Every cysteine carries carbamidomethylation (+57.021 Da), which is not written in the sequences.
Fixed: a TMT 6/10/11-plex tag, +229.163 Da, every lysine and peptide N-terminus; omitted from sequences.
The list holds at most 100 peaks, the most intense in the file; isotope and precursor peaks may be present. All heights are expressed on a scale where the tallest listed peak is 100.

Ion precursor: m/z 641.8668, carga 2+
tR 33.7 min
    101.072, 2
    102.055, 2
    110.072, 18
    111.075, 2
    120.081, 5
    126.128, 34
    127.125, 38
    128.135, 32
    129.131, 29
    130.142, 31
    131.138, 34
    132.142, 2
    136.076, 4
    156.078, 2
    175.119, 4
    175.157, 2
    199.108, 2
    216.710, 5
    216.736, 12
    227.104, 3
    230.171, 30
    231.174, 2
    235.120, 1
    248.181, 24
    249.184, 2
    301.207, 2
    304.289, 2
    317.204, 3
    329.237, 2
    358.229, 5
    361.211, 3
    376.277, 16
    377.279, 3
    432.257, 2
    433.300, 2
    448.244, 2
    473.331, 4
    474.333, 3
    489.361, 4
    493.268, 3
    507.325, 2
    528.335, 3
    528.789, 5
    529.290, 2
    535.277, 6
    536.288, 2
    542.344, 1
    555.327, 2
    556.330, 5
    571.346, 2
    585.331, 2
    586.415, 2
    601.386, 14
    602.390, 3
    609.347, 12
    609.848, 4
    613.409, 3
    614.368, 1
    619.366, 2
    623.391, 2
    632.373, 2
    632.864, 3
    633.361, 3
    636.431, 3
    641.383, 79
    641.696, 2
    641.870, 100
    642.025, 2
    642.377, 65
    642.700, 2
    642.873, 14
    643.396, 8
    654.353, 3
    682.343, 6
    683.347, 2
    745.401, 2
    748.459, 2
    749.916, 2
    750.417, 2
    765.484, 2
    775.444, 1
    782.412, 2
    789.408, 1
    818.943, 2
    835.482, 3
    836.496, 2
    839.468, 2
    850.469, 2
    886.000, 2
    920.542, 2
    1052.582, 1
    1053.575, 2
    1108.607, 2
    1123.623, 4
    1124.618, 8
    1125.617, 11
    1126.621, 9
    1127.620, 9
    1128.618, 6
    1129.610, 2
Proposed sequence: SMSFPAGK, 98%
Mods: only the fixed ones
Calculated mass: 1281.7157 Da
Precursor mass error: +2.6 ppm
Intensity explained: 59%
Bonds covered: 6 of 7
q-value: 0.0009
Protein: Exosome complex component 10 (Exosc10, D4A1X2)
Protein positions: 866-873
Taxon: Rattus norvegicus
Observed mass: 1281.719 Da
Peak annotations: [(376.28, "y1 +K"), (433.30, "y2 +G"), (601.39, "y4 +PA"), (748.46, "y5 +F"), (835.48, "y6 +S"), (317.20, "b1 +S"), (448.24, "b2 +M"), (535.28, "b3 +S"), (682.34, "b4 +F"), (654.35, "a4"), (632.86, "p-18^2+"), (641.87, "p^2+"), (120.08, "imm(F)"), (230.17, "intact tag"), (126.13, "tag reporter"), (127.13, "tag reporter"), (128.14, "tag reporter"), (129.13, "tag reporter"), (130.14, "tag reporter"), (131.14, "tag reporter"), (132.14, "tag reporter isotope"), (231.17, "intact tag isotope"), (377.28, "y1 isotope"), (602.39, "y4 isotope"), (633.36, "p-18^2+ isotope"), (642.38, "p^2+ isotope"), (642.87, "p^2+ 2nd isotope"), (683.35, "b4 isotope")]

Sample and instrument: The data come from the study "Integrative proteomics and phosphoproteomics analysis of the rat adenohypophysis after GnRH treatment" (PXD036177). Source organism: Rattus norvegicus. Conditions of this sample: material: adenohypophysis; multiplexed conditions: negative control and GnRH (gonadorelin) treated. The digestion used trypsin. Acquisition: HCD on Q Exactive HF.